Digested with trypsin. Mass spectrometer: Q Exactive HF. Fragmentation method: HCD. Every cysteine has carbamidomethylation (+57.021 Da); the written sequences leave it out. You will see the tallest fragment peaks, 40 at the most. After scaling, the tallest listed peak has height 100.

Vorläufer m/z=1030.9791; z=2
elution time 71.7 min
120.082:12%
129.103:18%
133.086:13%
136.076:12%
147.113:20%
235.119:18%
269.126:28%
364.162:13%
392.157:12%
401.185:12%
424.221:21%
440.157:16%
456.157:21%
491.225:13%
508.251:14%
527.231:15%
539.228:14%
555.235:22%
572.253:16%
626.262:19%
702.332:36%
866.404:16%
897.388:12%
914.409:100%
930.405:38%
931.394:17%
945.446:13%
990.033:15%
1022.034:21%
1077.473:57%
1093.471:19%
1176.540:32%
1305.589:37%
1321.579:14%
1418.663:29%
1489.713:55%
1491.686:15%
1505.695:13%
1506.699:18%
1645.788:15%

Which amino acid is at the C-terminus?
Lysine [K].

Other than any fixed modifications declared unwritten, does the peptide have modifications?
Yes. What should be reported: oxidation on M4.

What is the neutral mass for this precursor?
From (m/z − 1.00728) × 2 we get 2059.944 Da.

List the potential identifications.
NGPM[+15.9949]GVALEVYPDFMNYK, probability 99%

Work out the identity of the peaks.
y7+ 914.409, y8+ 1077.473, y12+ 1489.713, y10+ 1305.589, y5+ 702.332, y9+ 1176.540, y11+ 1418.663, b3+ 269.126, b5-NH3+ 456.157, y3+ 424.221, y1+ 147.113, b7-NH3+ 626.262, y1-H2O+ 129.103, b14+ 1506.699, b6+ 572.253, y14+ 1645.788, b6-CH4SO+ 508.251, y16++ 945.446, y7-NH3+ 897.388, imm(Y) 136.076, internal PM[+15.9949]GV 401.185, imm(F) 120.082

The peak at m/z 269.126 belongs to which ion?
The ion b3+ accounts for m/z 269.126: the first 3 residues (NGP), charge 1+.

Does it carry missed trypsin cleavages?
It has none.

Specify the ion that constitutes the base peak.
It is y7+ at m/z 914.409: the last 7 residues (PDFMNYK), charge 1+.

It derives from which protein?
Dipeptidyl peptidase 1 (ctsc, Q6P2V1), residues 359 to 376.